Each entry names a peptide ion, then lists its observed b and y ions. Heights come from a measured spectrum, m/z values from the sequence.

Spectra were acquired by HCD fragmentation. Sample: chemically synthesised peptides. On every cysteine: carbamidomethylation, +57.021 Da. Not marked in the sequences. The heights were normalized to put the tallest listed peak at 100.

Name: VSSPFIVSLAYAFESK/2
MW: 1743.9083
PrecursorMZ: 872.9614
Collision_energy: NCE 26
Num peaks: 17
187.108 6 b2
234.145 11 y2
363.187 6 y3
510.256 14 y4
581.293 11 y5
631.345 16 b6
730.413 6 b7
736.395 66 y13²⁺
744.356 15 y6
779.911 25 y14²⁺
815.393 40 y7
928.477 49 y8
1015.509 100 y9
1114.578 98 y10
1227.662 33 y11
1374.730 17 y12
1471.783 14 y13

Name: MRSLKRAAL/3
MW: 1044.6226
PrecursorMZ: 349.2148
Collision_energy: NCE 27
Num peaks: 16
132.102 32 y1
188.094 1 b3²⁺
203.139 4 y2
279.690 4 y5²⁺
288.149 5 b2
336.232 2 y6²⁺
375.181 16 b3
379.748 3 y7²⁺
386.734 21 b6²⁺
422.253 21 b7²⁺
430.277 26 y4
457.771 100 b8²⁺
488.265 11 b4
558.372 25 y5
616.360 2 b5
671.456 1 y6

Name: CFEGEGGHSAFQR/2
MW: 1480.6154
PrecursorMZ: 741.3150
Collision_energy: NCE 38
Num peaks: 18
175.119 57 y1
303.178 11 y2
308.106 46 b2
373.191 12 y6²⁺
401.701 4 y7²⁺
430.212 7 y8²⁺
437.149 29 b3
450.246 20 y3
521.283 32 y4
523.244 10 y10²⁺
608.315 68 y5
745.374 23 y6
802.395 27 y7
859.417 100 y8
988.460 23 y9
1045.481 97 y10
1174.524 64 y11
1321.592 4 y12

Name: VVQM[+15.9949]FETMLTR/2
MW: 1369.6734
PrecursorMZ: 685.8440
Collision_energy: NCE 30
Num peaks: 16
175.119 20 y1
199.144 47 b2
276.167 38 y2
311.173 2 y5²⁺
327.203 52 b3
389.251 33 y3
474.238 15 b4
520.291 30 y4
522.746 3 y8²⁺
586.776 33 y9²⁺
621.339 73 y5
750.381 66 y6
897.450 100 y7
1044.485 86 y8
1172.544 55 y9
1271.612 2 y10

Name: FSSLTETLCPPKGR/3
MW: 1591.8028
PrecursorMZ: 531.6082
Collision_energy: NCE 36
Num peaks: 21
175.119 6 y1
229.148 1 y4²⁺
232.140 5 y2
235.108 11 b2
277.674 11 y5²⁺
322.140 1 b3
357.689 6 y6²⁺
360.235 1 y3
457.288 16 y4
464.755 8 y8²⁺
529.277 4 y9²⁺
554.341 100 y5
579.800 8 y10²⁺
636.342 1 y11²⁺
679.858 1 y12²⁺
714.372 46 y6
723.375 1 y13²⁺
827.456 21 y7
928.503 31 y8
1057.546 12 y9
1158.594 10 y10

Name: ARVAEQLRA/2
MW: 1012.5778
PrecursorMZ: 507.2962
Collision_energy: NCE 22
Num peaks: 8
228.146 8 b2
462.772 38 b8²⁺
471.778 100 y8²⁺
487.299 20 y4
527.294 25 b5
655.352 4 b6
687.378 6 y6
786.447 15 y7

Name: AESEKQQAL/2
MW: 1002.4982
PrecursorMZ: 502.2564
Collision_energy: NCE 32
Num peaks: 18
132.102 44 y1
201.087 100 b2
203.139 33 y2
288.119 8 b3
331.198 4 y3
337.161 4 b6²⁺
401.190 7 b7²⁺
417.162 5 b4
436.709 3 b8²⁺
459.256 6 y4
545.257 6 b5
587.351 26 y5
673.315 28 b6
716.394 9 y6
801.374 26 b7
803.426 65 y7
872.411 13 b8
932.468 2 y8

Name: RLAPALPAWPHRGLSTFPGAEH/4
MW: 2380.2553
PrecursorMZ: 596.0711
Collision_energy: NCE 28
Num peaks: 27
156.077 86 y1
255.619 10 y5²⁺
285.119 6 y2
311.705 2 b6²⁺
341.230 7 b3
356.156 2 y3
360.232 8 b7²⁺
395.750 3 b8²⁺
413.178 4 y4
469.237 12 y13³⁺
488.790 3 b9²⁺
509.319 60 b5
510.231 36 y5
531.264 6 y14³⁺
575.662 2 b16³⁺
587.294 53 y16³⁺
622.404 84 b6
654.826 7 y12²⁺
683.896 5 b12²⁺
703.352 100 y13²⁺
758.347 3 y7
790.493 29 b8
796.392 22 y14²⁺
831.910 18 y15²⁺
880.437 36 y16²⁺
936.523 5 b17²⁺
976.573 4 b9

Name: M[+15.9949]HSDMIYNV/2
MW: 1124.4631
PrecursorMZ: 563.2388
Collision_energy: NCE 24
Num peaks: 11
118.086 7 y1
232.129 35 y2
285.102 4 b2
395.193 11 y3
447.678 9 b7²⁺
487.161 2 b4
504.699 3 b8²⁺
618.201 25 b5
731.285 100 b6
894.348 54 b7
1008.391 19 b8

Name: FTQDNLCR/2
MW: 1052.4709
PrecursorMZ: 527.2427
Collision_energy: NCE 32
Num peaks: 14
175.119 18 y1
249.123 24 b2
281.642 1 y4²⁺
335.150 29 y2
403.185 9 y6²⁺
448.234 14 y3
453.709 9 y7²⁺
492.209 2 b4
562.277 39 y4
606.252 1 b5
677.304 75 y5
719.336 1 b6
805.362 100 y6
906.410 30 y7

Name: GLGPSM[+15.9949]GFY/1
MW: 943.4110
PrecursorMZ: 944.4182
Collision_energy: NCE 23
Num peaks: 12
228.134 1 b3
325.187 1 b4
329.150 1 y2
412.219 2 b5
533.206 8 y4
559.254 20 b6
616.276 11 b7
620.238 2 y5
717.291 43 y6
763.344 52 b8
774.313 100 y7
887.397 2 y8

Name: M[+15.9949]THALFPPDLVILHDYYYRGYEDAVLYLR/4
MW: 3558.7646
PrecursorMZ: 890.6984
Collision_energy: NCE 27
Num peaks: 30
175.119 23 y1
386.149 18 b3
457.186 17 b4
513.739 15 b9²⁺
570.270 61 b5
570.281 61 b10²⁺
619.816 53 b11²⁺
676.358 21 b12²⁺
699.334 40 y16³⁺
717.339 54 b6
732.900 10 b13²⁺
734.456 10 y6
737.029 23 y17³⁺
759.391 21 y12²⁺
774.723 21 y18³⁺
801.429 14 b14²⁺
807.746 12 y19³⁺
845.441 44 y20³⁺
858.943 20 b15²⁺
922.454 24 y14²⁺
942.779 12 b23³⁺
948.485 100 y23³⁺
979.968 32 y15²⁺
997.508 30 y24³⁺
1026.471 23 b9
1048.497 73 y16²⁺
1105.039 32 y17²⁺
1161.581 28 y18²⁺
1238.624 15 b11
1373.697 15 y22²⁺

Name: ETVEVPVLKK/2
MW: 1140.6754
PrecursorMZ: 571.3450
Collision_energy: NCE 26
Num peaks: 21
147.113 9 y1
231.098 16 b2
275.208 10 y2
292.710 1 y5²⁺
330.166 6 b3
342.244 1 y6²⁺
388.292 7 y3
406.766 4 y7²⁺
456.300 29 y8²⁺
459.209 12 b4
487.360 2 y4
506.824 12 y9²⁺
558.277 6 b5
584.413 100 y5
655.330 1 b6
683.481 35 y6
754.398 1 b7
812.524 54 y7
867.482 1 b8
911.592 34 y8
995.577 1 b9